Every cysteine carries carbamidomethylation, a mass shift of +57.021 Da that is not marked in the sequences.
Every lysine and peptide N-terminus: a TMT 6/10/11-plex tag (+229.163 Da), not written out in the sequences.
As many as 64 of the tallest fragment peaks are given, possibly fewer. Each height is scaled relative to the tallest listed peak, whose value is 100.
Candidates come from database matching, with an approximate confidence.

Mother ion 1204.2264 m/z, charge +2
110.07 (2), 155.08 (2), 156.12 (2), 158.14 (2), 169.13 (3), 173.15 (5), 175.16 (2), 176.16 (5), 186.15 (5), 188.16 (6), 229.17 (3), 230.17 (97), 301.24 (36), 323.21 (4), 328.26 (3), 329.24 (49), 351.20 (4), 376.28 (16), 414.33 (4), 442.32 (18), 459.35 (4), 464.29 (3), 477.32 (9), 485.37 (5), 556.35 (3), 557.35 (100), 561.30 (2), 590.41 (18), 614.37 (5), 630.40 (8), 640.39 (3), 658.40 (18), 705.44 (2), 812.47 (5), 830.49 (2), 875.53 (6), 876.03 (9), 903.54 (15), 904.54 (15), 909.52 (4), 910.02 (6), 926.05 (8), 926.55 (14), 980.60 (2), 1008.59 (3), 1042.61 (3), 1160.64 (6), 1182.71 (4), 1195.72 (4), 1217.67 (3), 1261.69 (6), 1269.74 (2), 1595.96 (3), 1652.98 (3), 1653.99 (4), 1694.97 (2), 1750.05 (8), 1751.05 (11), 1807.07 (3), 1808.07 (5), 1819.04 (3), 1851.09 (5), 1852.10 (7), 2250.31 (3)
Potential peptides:
1. VLDTPGPVLNLRPTDITK | almost certain, 99%
Modified residues: only the fixed ones | Molecular formula: C103[13C]8H189N25[15N]2O31 | Calculated mass: 2406.4252 Da | Mass error: +5.4 ppm | Backbone bonds with an ion: 12 of 17 | From protein: Titin (Ttn, A2ASS6) | Location: 22653-22670 | Organism: Mus musculus | Observed mass: 2406.438 Da
Explained peaks: 557.35 = b3, 230.17 = whole tag, 329.24 = b1, 301.24 = a1, 590.41 = y3, 442.32 = b2, 658.40 = b4, 376.28 = y1, 904.54 = y6 13C, 903.54 = y6, 926.55 = y15(2+) 13C, 1751.05 = y14 13C, 876.03 = y14(2+) 13C, 477.32 = y2, 1750.05 = y14, 926.05 = y15(2+), 630.40 = a4, 1852.10 = y15 13C, 875.53 = y14(2+), 1851.09 = y15, 812.47 = b6, 909.52 = b7, 351.20 = int PGPV, 414.33 = a2, 1195.72 = precursor-NH3(2+), 1042.61 = y7-NH3, 1595.96 = y12, 1008.59 = b8, 464.29 = int PGPVL, 640.39 = b4-H2O, 705.44 = y4, 155.08 = int PG, 980.60 = a8, 1269.74 = y9-NH3

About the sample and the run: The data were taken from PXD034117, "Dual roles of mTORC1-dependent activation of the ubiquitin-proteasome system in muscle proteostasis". The sample under study is from Mus musculus. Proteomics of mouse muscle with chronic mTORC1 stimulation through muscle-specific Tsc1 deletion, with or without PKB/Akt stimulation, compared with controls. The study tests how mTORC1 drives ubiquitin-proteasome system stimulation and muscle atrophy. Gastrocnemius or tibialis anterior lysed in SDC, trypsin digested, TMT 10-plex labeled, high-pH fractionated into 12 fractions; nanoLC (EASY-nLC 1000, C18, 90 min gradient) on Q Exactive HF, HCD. Experimental condition: material: skeletal muscle. The digesting enzyme was trypsin. Data acquired on Q Exactive HF.